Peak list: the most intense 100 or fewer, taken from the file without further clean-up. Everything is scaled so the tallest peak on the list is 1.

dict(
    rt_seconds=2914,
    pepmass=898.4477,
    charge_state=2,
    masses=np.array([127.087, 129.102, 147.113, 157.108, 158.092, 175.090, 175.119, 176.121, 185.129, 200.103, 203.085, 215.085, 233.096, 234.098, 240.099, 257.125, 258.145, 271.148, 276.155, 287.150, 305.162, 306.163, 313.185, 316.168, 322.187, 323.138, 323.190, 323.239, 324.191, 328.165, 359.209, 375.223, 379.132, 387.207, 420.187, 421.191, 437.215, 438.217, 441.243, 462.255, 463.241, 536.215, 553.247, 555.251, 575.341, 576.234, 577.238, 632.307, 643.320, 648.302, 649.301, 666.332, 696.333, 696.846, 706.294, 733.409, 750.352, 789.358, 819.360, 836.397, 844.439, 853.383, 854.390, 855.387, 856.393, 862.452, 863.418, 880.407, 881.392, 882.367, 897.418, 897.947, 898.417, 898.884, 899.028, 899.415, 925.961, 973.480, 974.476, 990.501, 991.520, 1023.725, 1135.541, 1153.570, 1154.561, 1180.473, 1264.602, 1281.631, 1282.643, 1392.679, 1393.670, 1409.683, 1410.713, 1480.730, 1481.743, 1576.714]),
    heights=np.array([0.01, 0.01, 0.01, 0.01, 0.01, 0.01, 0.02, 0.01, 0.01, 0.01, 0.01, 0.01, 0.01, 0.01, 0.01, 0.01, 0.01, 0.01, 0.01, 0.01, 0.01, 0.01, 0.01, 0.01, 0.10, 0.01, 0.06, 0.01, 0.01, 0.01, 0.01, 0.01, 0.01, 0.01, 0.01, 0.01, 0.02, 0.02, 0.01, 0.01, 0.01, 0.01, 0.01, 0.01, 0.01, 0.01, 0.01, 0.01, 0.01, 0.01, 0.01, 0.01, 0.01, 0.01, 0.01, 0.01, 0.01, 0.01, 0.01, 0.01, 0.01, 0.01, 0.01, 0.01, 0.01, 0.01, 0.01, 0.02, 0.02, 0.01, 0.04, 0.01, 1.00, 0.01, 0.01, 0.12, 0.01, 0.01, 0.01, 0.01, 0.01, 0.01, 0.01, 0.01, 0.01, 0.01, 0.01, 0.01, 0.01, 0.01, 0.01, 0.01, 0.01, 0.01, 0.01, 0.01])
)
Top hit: AMLAQQYQEGTLSVEK
Estimated probability: 99%
Formula: C77H126N20O27S
Theoretical neutral mass: 1794.8822 Da
Mass error: -0.8 ppm
Cleavages seen: 13 of 15
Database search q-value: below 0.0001
Precursor neutral mass: 1794.881 Da
Explained peaks:
ion	m/z
y1-18	129.102
y1	147.113
a2	175.090
b2	203.085
y2-18	258.145
y2	276.155
internal LAQ	313.185
b3	316.168
a4	359.209
y3	375.223
b4	387.207
internal QQY	420.187
internal LAQQ	441.243
y4	462.255
y5	575.341
y11-18^2+	632.307
b6	643.320
y7	733.409
b7-17	789.358
y8-18	844.439
y8	862.452
y9-17	973.480
y9-17 isotope	974.476
y9	990.501
y10	1153.570
y11-17	1264.602
y11	1281.631
y11 isotope	1282.643
y12	1409.683
y13	1480.730
y13 isotope	1481.743

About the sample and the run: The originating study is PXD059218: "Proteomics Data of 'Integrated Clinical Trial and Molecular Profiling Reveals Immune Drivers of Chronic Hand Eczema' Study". The specimen is from Homo sapiens. The sample: material: skin. Digestion enzyme: trypsin. Run on Orbitrap Exploris 480, fragmented with HCD.